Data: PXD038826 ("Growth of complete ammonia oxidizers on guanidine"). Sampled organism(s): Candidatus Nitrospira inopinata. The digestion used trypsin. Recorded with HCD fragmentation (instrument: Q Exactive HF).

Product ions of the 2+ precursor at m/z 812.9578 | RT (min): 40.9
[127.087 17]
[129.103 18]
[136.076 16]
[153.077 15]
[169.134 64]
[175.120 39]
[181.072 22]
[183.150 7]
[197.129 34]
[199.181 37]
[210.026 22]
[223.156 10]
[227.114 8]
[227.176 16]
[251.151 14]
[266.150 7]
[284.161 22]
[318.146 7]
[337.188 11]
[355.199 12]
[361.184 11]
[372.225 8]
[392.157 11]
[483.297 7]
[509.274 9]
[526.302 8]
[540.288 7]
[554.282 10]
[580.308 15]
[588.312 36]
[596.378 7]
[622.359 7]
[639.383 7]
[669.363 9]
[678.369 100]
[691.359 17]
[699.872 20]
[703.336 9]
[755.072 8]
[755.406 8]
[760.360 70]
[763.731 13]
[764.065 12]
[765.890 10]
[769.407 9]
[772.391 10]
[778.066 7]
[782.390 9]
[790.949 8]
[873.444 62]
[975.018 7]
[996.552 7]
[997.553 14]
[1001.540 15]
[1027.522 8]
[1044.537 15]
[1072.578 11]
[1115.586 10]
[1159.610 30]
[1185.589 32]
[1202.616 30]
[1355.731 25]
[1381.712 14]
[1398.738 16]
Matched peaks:
mz,ion
175.120,y1
361.184,y3
588.312,y5
703.336,y6
760.360,y7
873.444,y8
1044.537,y9
1115.586,y10
1202.616,y11
1398.738,y13
699.872,y13^2+
227.176,b2
1027.522,y9-17
1185.589,y11-17
1381.712,y13-17
691.359,y13-17^2+
199.181,a2
266.150,PVS-18 internal
284.161,PVS internal
355.199,PVSA internal
526.302,PVSAK[+43.0058] internal
639.383,PVSAK[+43.0058]L internal
Top candidate: IIPVSAK[+43.0058]LGDNIADR 80%
Measured neutral mass: 1623.901 Da